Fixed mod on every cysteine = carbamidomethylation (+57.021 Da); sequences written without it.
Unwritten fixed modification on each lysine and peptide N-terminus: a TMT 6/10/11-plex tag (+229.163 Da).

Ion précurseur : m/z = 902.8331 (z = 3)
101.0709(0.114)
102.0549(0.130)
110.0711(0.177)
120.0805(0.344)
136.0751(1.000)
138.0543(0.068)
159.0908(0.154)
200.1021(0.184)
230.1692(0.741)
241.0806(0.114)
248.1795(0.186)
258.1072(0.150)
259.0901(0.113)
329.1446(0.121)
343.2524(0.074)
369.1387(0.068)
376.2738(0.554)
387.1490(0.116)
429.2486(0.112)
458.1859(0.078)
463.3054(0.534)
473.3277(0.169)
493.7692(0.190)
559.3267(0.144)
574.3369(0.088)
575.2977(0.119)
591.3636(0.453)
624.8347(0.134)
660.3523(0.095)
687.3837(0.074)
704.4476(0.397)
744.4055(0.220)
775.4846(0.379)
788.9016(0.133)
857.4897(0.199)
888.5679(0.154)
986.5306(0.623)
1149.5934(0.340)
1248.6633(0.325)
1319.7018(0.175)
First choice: ITDQGLEYVAQEELLALQSK
Match confidence: 99%
Chemical formula: C115[13C]8H202N26[15N]2O39 | Monoisotopic mass: 2705.4893 Da | Error: -4.4 ppm | Share of listed intensity explained: 80% | Bond coverage: 15 of 19 | Protein match: Lipopolysaccharide-binding protein (LBP, Q2TBI0) | Residues: 34-53 | Order taken from the database: T2-D3, Q11-L14
Explained peaks:
136.08 → imm(Y)
230.17 → cleaved tag
986.53 → b7
376.27 → y1
463.31 → y2
591.36 → y3
704.45 → y4
775.48 → y5
1149.59 → b8
1248.66 → b9
744.41 → b5
857.49 → b6
200.10 → int AQ
1319.70 → b10
888.57 → y6
258.11 → int QE
559.33 → b3
102.05 → imm(E)
329.14 → int AQE
387.15 → int QEE
101.07 → imm(Q)
241.08 → int EE-H2O
259.09 → int EE
574.34 → y3-NH3
458.19 → int AQEE
687.38 → b4
343.25 → b1
369.14 → int QEE-H2O

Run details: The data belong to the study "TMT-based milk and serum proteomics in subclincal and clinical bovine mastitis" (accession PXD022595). In terms of species, the sample is from Bos taurus. Recorded for this sample: material: serum. Peptides were generated by digestion with trypsin. For these measurements the instrument was Q Exactive.